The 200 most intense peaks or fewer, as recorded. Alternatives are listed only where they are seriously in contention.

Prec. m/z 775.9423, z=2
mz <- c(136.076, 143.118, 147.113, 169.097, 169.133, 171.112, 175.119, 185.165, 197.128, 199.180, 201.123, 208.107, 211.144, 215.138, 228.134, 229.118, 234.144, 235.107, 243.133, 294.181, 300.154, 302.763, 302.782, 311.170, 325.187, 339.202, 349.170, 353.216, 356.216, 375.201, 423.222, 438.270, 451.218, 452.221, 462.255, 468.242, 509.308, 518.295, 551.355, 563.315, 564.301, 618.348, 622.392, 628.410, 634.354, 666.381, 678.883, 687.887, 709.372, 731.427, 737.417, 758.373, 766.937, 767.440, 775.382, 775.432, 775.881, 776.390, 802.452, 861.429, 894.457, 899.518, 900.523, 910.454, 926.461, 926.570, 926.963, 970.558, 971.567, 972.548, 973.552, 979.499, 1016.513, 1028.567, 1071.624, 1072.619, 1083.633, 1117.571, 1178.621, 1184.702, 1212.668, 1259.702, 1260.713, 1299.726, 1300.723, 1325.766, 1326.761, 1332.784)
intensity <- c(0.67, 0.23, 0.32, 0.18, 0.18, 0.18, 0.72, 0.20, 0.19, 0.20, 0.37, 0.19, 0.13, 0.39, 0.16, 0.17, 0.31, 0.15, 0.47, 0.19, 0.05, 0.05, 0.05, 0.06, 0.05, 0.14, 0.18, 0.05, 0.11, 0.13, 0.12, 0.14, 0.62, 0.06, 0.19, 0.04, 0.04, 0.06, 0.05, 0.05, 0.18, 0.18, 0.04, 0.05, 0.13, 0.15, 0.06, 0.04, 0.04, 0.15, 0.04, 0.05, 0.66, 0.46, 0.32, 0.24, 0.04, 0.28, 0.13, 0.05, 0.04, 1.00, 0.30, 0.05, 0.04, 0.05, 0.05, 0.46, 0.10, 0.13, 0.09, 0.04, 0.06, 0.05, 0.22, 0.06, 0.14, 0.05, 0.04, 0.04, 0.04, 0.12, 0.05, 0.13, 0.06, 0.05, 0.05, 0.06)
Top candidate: QPIELAPALGVIDSK, 99%
Mods: none
Chemical formula: C70H119N17O22
Precursor error: -1.0 ppm
Intensity explained: 62%
Observed mass: 1549.870 Da
Residues the ladder does not order: Q1-P2, P7-A8, G10-V11
Annotation:
mz,ion
899.518,y9
766.937,precursor-H2O 2+
451.218,b4-NH3
243.133,internal IE
767.440,precursor-H2O 2+ M+1
970.558,y10
215.138,internal IE-CO
201.123,internal ID-CO
147.113,y1
234.144,y2
900.523,y9 M+1
143.118,internal LG-CO
1071.624,b11-H2O
208.107,b2-H2O
462.255,y4
171.112,internal LG
349.170,y3
618.348,y6
169.097,internal AP
564.301,b5-NH3
229.118,internal ID
731.427,y7
339.202,b3
438.270,internal PALGV
1083.633,y11
211.144,internal PI
972.548,b10-H2O
1299.726,b13-H2O
634.354,b6-H2O
356.216,internal IEL
971.567,y10 M+1
973.552,b10-H2O M+1
1072.619,b11-H2O M+1
452.221,b4-NH3 M+1
1300.723,b13-H2O M+1
551.355,internal PALGVI
563.315,b5-H2O
1325.766,y13
1326.761,y13 M+1
353.216,internal LAPA
468.242,b4
1184.702,b12-H2O

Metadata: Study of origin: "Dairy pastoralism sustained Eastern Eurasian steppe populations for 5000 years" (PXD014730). The sample: organism: Homo sapiens (ancient); material: dental calculus; extract: demineralized, SP3 protein extraction. Protein cleavage by trypsin. Acquisition instrument: Q Exactive.